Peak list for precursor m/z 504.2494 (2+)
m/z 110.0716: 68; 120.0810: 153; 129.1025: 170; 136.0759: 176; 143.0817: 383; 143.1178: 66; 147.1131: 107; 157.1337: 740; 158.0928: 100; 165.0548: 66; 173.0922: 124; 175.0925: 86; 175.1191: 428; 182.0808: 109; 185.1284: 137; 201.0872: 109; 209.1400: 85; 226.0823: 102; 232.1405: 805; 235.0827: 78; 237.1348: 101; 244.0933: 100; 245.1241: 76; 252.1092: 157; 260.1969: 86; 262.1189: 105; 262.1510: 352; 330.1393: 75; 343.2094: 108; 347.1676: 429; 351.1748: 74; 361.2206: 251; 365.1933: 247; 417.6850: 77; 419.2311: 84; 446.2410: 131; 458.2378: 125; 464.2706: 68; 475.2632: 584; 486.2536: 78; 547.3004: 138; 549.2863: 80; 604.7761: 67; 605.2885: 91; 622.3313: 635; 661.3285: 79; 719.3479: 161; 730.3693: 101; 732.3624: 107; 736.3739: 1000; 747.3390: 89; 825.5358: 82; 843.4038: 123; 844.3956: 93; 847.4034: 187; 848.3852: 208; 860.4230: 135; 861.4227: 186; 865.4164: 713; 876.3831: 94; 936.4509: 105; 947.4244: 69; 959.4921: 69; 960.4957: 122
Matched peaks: 120.0810 is F immonium; 143.0817 is b2; 158.0928 is y1-NH3; 173.0922 is int. AE-CO; 175.1191 is y1; 201.0872 is int. AE; 226.0823 is int. EN-H2O; 244.0933 is int. EN; 245.1241 is y2-NH3; 262.1189 is int. NF; 262.1510 is y2; 343.2094 is y3-H2O; 361.2206 is y3; 458.2378 is y4-NH3; 475.2632 is y4; 622.3313 is y5; 719.3479 is y6-NH3; 736.3739 is y6; 847.4034 is y7-H2O; 848.3852 is y7-NH3; 865.4164 is y7; 936.4509 is y8
Peptide call: AAENFNVSR (99%)
Modified residues: none | Precursor error: +1.0 ppm | Share of listed intensity explained: 50% | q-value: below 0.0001 | Precursor neutral mass: 1006.484 Da | Order not shown by the fragments: none

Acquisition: Sample organism: Moorella thermoacetica ATCC 39073. Conditions of this sample: strain: ATCC 39073. The peptides result from digestion with trypsin. The peptide ions were fragmented by HCD; the mass spectrometer was Orbitrap Fusion Lumos.